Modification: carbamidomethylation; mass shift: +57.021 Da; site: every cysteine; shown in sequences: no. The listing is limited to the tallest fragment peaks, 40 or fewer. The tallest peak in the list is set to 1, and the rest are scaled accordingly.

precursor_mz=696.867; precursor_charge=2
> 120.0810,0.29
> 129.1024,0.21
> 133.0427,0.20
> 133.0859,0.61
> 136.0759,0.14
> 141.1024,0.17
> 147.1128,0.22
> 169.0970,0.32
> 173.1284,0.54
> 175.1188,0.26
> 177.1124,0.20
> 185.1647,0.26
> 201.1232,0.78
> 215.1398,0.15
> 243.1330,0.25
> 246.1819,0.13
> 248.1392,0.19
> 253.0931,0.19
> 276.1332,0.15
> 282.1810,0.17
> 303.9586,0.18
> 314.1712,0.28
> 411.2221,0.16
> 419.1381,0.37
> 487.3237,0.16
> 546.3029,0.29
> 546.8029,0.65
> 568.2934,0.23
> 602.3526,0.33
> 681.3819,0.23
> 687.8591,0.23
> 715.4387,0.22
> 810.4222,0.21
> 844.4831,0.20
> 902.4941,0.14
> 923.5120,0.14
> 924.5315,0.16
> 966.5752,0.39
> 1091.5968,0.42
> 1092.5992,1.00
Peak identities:
ion	m/z
Imm-F	120.0810
y1-H2O	129.1024
Imm-C(cam)	133.0427
y1	147.1128
y2	246.1819
a2	248.1392
b2	276.1332
b3-NH3	419.1381
y5	487.3237
y6	602.3526
p-H2O++	687.8591
y7	715.4387
y8	844.4831
Hits: {"QFCLELN(deam)GLAVK": 0.99}
Modifications: deamidation on N7
Chemical formula: C62H101N15O19S
Source protein: MOB-like protein phocein (MOB4, Q9Y3A3)
Residues: 76-87
Observed mass: 1391.719 Da
Residues whose order the peaks leave open: Q1-F2, C3-L4, G8-A10

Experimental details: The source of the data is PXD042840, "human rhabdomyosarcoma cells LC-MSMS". Derived from Homo sapiens. Recorded for this sample: strain: RD cell line; EV-A71 strain H; material: cells; medium: DMEM with 2% FBS; treatment: EV-A71 infection + vehicle (PBS); dose: MOI 0.01; time: 24 h. Digestion: trypsin. These are HCD spectra acquired on Q Exactive HF.